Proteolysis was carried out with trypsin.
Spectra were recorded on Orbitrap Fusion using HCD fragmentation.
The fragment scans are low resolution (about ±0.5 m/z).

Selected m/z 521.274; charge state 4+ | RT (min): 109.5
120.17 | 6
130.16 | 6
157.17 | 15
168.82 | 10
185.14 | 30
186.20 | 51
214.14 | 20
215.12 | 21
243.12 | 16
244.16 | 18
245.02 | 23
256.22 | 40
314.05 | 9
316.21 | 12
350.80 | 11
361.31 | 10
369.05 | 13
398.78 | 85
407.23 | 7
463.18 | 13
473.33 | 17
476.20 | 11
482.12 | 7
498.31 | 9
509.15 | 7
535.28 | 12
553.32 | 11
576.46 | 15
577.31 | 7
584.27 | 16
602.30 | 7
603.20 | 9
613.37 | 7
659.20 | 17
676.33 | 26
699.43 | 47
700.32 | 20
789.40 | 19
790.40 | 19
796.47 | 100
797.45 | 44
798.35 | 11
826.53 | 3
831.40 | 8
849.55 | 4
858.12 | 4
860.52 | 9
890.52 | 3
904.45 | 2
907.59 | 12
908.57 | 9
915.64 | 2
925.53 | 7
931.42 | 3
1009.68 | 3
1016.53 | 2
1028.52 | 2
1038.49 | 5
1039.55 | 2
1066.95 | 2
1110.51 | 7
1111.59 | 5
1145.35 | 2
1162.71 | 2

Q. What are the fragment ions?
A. 244.16 = y2 +PK | 473.33 = y4 +TQ | 602.30 = y5 +E | 699.43 = y6 +P | 796.47 = y7 +P | 398.78 = y7 2+ | 925.53 = y8 +E | 463.18 = y8 2+ | 1038.49 = y9 +L | 214.14 = b2 +NV | 361.31 = b3 +F | 476.20 = b4 +D | 676.33 = b6 +EA | 789.40 = b7 +I | 130.16 = y1-NH3 | 584.27 = y5-H2O | 1162.71 = y11-H2O | 659.20 = b6-NH3 | 186.20 = a2 | 120.17 = imm(F) | 700.32 = y6 13C | 797.45 = y7 13C | 1039.55 = y9 13C

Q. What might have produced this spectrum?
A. NVFDEAILAALEPPETQPK - 99%

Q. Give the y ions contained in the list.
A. y2, y4, y5, y6, y7, y8 and y9.

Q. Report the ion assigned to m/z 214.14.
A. The peak at m/z 214.14 is the ion b2, which here means the first 2 residues (NV), charge 1+.

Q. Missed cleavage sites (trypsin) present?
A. Missed sites: 0.